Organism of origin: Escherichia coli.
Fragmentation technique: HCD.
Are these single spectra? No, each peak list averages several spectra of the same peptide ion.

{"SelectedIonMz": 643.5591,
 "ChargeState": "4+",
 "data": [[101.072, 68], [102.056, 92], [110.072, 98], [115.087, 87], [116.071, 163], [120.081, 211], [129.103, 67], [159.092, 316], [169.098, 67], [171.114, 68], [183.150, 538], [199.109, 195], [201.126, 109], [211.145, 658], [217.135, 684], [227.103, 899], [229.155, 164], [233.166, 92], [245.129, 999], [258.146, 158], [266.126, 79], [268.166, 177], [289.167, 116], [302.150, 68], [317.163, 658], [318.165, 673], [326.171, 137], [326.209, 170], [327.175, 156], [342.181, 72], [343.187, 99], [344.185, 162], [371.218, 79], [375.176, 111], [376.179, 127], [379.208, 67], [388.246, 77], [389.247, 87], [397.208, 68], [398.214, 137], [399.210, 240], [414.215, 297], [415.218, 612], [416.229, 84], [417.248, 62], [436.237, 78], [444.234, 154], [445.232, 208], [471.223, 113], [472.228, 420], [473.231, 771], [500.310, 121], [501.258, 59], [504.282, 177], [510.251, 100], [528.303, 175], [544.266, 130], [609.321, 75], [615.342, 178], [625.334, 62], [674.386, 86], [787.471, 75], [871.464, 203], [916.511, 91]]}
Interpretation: HQLMVEQLDN[+0.9840]ETWDAAADTVRK
Match probability: 60%
Competing matches: none found
Peak assignments: 159.092 Imm-W | 510.251 b4 | 110.072 Imm-H | 102.056 Imm-E | 266.126 b2 | 609.321 b5 | 101.072 Imm-Q | 129.103 y1-H2O | 379.208 b3